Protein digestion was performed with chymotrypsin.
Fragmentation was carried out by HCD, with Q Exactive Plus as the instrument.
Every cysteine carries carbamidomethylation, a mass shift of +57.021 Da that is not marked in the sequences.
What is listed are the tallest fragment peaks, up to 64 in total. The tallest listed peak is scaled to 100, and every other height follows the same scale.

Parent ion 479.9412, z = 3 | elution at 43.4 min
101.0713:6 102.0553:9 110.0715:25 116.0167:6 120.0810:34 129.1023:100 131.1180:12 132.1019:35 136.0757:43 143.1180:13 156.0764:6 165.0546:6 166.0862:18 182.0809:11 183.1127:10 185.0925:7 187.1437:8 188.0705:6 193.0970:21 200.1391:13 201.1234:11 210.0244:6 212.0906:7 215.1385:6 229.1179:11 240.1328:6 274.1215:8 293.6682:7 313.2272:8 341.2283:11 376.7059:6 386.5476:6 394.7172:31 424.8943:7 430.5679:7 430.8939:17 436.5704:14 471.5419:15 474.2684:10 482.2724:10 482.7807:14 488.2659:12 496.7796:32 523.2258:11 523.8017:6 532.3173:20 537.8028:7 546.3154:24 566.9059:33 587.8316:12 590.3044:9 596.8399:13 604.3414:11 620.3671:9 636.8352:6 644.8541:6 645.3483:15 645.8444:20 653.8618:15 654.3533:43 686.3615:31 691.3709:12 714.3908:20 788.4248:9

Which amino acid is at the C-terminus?
L/I = leucine or isoleucine.

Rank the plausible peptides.
KAIKELGDHVTNL [0.99]

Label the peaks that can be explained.
132.1019  y1 +L
200.1391  b2 +KA
313.2272  b3 +I
496.7796  b9++
546.3154  b10++ +V
596.8399  b11++ +T
653.8618  b12++ +N
229.1179  y2-NH3
183.1127  b2-NH3
488.2659  b9-NH3++
537.8028  b10-NH3++
587.8316  b11-H2O++
644.8541  b12-H2O++
645.3483  b12-NH3++
474.2684  prec-NH3+++
102.0553  E immonium
110.0715  H immonium
645.8444  b12-NH3++ isotope

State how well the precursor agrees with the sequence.
The theoretical m/z is 479.9402, which gives an error of +2.1 ppm.

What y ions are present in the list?
y1.